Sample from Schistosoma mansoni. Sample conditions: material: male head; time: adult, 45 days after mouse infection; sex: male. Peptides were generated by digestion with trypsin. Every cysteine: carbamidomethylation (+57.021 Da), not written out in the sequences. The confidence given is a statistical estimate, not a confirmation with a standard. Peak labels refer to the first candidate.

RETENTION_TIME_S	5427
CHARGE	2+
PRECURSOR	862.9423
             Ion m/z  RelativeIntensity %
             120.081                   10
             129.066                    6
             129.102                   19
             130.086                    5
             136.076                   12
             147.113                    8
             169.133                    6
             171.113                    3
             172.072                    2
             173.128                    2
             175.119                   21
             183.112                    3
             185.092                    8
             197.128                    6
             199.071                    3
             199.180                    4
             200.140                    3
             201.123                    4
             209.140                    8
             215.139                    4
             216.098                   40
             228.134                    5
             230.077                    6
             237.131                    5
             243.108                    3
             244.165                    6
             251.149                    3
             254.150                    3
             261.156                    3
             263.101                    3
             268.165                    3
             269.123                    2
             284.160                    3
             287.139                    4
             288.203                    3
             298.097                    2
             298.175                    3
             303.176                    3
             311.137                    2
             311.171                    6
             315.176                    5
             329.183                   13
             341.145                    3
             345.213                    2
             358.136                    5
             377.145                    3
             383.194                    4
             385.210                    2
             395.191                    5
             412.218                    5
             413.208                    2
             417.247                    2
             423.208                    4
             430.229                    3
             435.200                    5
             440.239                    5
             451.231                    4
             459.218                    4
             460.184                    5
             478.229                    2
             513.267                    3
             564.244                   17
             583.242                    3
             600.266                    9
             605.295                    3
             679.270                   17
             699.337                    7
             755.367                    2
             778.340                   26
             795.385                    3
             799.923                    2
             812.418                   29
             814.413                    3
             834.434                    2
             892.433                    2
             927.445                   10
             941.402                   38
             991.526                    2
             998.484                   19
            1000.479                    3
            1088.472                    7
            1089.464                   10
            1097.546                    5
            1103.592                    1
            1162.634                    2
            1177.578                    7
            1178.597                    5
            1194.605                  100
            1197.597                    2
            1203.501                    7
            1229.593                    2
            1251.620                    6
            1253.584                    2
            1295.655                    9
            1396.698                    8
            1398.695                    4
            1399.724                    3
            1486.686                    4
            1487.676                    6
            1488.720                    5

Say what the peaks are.
mz,ion
169.13,internal-PV-CO
171.11,internal-VA
175.12,y1
197.13,internal-PV
199.07,b2-NH3
200.14,internal-NL-CO
215.14,internal-LT
216.10,b2
228.13,internal-NL
268.17,internal-PVA
298.10,internal-CH
298.18,internal-TPV
303.18,y2
311.17,b3-H2O
329.18,b3
383.19,internal-PVAD
412.22,b4-H2O
423.21,y3-NH3
430.23,b4
440.24,y3
513.27,b5-H2O
583.24,y4-NH3
600.27,y4
699.34,y5
795.39,y6-NH3
812.42,y6
927.45,y7
998.48,y8
1097.55,y9
1177.58,y10-NH3
1194.61,y10
1295.66,y11
1396.70,y12

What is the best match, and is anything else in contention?
TNLTTPVADLVCHQR (prob. 0.99)

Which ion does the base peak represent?
m/z 1194.605 = y10; the last 10 residues (PVADLVCHQR), charge 1+.

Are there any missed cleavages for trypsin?
Count: 0.